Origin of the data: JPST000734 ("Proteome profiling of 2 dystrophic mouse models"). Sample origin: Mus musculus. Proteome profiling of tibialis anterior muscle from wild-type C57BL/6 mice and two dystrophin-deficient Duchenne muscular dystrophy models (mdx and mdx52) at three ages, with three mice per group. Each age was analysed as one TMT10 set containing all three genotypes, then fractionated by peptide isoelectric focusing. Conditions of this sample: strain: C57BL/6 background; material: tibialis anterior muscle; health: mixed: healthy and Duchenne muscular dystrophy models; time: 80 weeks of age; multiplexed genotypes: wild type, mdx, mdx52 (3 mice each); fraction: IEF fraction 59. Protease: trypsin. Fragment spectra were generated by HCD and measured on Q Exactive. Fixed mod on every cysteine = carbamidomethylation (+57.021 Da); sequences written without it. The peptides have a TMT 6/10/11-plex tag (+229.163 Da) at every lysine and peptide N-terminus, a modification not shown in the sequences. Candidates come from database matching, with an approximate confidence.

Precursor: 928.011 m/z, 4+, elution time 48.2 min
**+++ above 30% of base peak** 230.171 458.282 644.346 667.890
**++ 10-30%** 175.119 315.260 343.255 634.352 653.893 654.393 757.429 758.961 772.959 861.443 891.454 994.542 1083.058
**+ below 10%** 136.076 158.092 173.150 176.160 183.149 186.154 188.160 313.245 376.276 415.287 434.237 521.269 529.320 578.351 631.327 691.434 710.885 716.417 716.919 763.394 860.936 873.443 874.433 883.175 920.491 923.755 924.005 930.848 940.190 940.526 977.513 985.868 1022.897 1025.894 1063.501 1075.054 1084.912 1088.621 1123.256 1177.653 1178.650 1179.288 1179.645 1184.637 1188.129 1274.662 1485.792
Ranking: {"IDADIYGKPIPTTQW[+31.9898]VKGDQELSSTAR": 0.80}
Assigned peaks:
ion	m/z
Y immonium	136.076
y1-NH3	158.092
y1	175.119
whole tag	230.171
a1	315.260
b1	343.255
int(GK)	415.287
y4	434.237
b2	458.282
y5	521.269
b3	529.320
int(YGK)	578.351
y6	634.352
b4	644.346
b8 2+	667.890
int(IYGK)	691.434
y11 2+	710.885
b9 2+	716.417
b9 2+ M+1	716.919
b5	757.429
y7	763.394
b10 2+	772.959
y13-NH3 2+	860.936
y13-NH3 2+ M+1	861.443
y8-H2O	873.443
y8-NH3	874.433
y8	891.454
b6	920.491
prec-NH3 4+	923.755
prec-NH3 4+ M+1	924.005
b19 3+	940.190
b19 3+ M+1	940.526
b7	977.513
b21 3+	1025.894
y10	1063.501
y17 2+	1083.058
y19 2+	1188.129